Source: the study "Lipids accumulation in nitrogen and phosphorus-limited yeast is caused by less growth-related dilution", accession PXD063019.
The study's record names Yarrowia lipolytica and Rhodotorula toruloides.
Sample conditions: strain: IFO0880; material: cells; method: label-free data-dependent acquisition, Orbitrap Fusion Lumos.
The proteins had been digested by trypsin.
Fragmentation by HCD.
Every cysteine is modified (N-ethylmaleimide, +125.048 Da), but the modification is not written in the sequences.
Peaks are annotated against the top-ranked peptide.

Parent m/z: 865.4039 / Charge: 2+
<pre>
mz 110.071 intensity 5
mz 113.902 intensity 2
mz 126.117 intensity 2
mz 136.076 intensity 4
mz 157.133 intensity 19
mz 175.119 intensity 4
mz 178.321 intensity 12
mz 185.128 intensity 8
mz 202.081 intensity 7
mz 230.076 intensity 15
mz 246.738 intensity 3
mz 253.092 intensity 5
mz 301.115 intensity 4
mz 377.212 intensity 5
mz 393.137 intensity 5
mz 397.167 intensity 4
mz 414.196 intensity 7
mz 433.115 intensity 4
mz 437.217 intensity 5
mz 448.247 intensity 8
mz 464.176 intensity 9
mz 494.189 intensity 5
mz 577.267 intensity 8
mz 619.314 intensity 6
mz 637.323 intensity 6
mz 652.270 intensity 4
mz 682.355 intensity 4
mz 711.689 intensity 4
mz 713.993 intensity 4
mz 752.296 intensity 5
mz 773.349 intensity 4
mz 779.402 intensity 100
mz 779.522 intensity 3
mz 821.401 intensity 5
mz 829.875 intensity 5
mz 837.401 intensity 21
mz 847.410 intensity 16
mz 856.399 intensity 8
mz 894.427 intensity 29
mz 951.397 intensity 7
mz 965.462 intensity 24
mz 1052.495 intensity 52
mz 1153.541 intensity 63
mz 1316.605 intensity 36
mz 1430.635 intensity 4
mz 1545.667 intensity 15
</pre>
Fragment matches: 136.076: immonium Y | 157.133: a2 | 175.119: y1 | 185.128: b2 | 202.081: int. DN-CO | 230.076: int. DN | 377.212: y3 | 393.137: int. DNY | 397.167: b4-NH3 | 414.196: b4 | 448.247: y4 | 494.189: int. DNYT | 577.267: b5 | 682.355: y6 | 773.349: y14^2 | 779.402: y7 | 829.875: y15^2 | 856.399: p-H2O^2 | 894.427: y8 | 951.397: b9 | 965.462: y9 | 1052.495: y10 | 1153.541: y11 | 1316.605: y12 | 1430.635: y13 | 1545.667: y14
Top hit: AIDNYTSADPSFATTR
ID confidence: 99%
Chemical formula: C74H112N20O28
Precursor error: -1.3 ppm
Bond coverage: 13 of 15
Observed mass: 1728.793 Da
Order taken from the database: S11-F12